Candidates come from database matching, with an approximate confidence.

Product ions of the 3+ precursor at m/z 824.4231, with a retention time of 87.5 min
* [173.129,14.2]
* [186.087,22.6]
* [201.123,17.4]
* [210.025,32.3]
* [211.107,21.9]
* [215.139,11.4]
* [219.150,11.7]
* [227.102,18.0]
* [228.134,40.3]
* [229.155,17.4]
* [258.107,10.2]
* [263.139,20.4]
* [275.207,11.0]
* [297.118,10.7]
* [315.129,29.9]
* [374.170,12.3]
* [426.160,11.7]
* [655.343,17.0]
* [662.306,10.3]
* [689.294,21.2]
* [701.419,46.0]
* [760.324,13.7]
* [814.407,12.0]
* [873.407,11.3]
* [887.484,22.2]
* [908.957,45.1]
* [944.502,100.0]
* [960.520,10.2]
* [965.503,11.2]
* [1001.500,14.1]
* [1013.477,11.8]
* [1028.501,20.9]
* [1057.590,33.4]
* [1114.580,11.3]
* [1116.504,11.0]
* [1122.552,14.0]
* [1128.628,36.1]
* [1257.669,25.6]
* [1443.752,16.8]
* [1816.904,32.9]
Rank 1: VQGQELPEFWEALGGEPSEIKK
Probability correct: 99%
Modifications: none
Precursor mass error: +3.8 ppm
Bond coverage: 11 of 21
Observed mass: 2470.247 Da
Order not fixed by the main ion series: V1-Q2, G3-E5, P7-F9, G15-E16, P17-I20
Peak assignments: 944.502 is y(9), 701.419 is y(6), 908.957 is y(16)^2+, 228.134 is b(2), 1128.628 is y(11), 1057.590 is y(10), 1816.904 is y(16), 315.129 is int GQE, 1257.669 is y(12), 186.087 is int QG, 887.484 is y(8), 211.107 is b(2)-NH3, 689.294 is int PEFWE, 1028.501 is b(9), 227.102 is int PE, 655.343 is b(6), 1443.752 is y(13), 1122.552 is y(20)^2+, 760.324 is int PEFWEA, 374.170 is int PEF, 965.503 is y(17)^2+, 275.207 is y(2), 297.118 is int GQE-H2O, 258.107 is int QE

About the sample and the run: organism=Homo sapiens. Experimental condition: material: lung tissue; clinical group: adjacent non-malignant lung tissue; method: nanoLC-MS/MS, Q Exactive Plus, data-dependent, label-free. The data were collected using HCD fragmentation.